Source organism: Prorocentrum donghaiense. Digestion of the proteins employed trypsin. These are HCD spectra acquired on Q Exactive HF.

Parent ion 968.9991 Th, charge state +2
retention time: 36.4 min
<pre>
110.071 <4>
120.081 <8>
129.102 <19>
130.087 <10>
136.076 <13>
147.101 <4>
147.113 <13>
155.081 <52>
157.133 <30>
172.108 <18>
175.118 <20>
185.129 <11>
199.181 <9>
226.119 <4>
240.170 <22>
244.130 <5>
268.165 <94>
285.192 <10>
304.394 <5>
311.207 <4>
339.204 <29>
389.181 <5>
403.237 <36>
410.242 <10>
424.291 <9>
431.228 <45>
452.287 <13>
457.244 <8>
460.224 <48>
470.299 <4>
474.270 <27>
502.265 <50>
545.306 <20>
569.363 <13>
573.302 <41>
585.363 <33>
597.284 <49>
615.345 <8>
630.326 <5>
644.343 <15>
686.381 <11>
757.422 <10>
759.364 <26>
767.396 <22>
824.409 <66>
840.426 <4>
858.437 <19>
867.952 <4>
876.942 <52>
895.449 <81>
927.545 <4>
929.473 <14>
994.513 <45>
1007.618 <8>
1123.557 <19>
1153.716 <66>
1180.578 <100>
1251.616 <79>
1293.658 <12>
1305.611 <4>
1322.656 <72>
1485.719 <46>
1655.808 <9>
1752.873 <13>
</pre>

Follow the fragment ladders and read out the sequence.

Charge 2+ and m/z 968.9991 put the neutral mass of the precursor at 1935.984 Da.

y series, read from the C-terminus, beginning at water plus a proton (19.018):
y1 175.118: +156.100 = R
y 460.224: +285.106 = an open gap
y 597.284: +137.060 = H
y 767.396: +170.112 = a gap consistent with A + V, or G + L/I
y 824.409: +57.013 = G
y 895.449: +71.040 = A
y 994.513: +99.064 = V
y 1123.557: +129.044 = E
y 1180.578: +57.021 = G
y 1251.616: +71.038 = A
y 1322.656: +71.040 = A
y 1485.719: +163.063 = Y
y 1655.808: +170.089 = a gap consistent with A + V, or G + L/I
y 1752.873: +97.065 = P
Between the last y ion and the whole peptide (MH+): 184.12 = a gap consistent with A + L/I

Reading from the N-terminal end, the b series starts at a proton (1.007):
b2 185.129: +184.122 = a gap consistent with A + L/I
b4 339.204: +154.075 = a gap consistent with G + P
b5 452.287: +113.083 = L/I
b6 615.345: +163.058 = Y
b7 686.381: +71.036 = A
b8 757.422: +71.041 = A

The complement of y 1655.808 lies 57.01 from b 339.204: G

Reading, N- to C-terminus: {184.122}PGLYAAGEVAG{170.112}H{285.106}R (unresolved stretches are given as masses). Read L as L or I.

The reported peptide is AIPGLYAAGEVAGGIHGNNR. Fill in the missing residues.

AI weighs 184.121, for the gap of 184.122.
GI weighs 170.106, for the gap of 170.112.
GNN weighs 285.107, for the gap of 285.106.
Whole peptide: calculated 1935.992 Da, measured 1935.984.

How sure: 99%
Marked peaks: 110.07 -> Imm-H, 136.08 -> Imm-Y, 155.08 -> int PG, 157.13 -> a2, 175.12 -> y1, 185.13 -> b2, 268.17 -> int IPG, 311.21 -> a4, 339.20 -> b4, 424.29 -> a5, 431.23 -> int PGLY, 452.29 -> b5, 460.22 -> y4, 502.27 -> int PGLYA, 573.30 -> int PGLYAA, 597.28 -> y5, 615.35 -> b6, 686.38 -> b7, 757.42 -> b8, 767.40 -> y7, 824.41 -> y8, 876.94 -> y18^2, 895.45 -> y9, 994.51 -> y10, 1123.56 -> y11, 1180.58 -> y12, 1251.62 -> y13, 1305.61 -> y14-NH3, 1322.66 -> y14, 1485.72 -> y15, 1655.81 -> y17, 1752.87 -> y18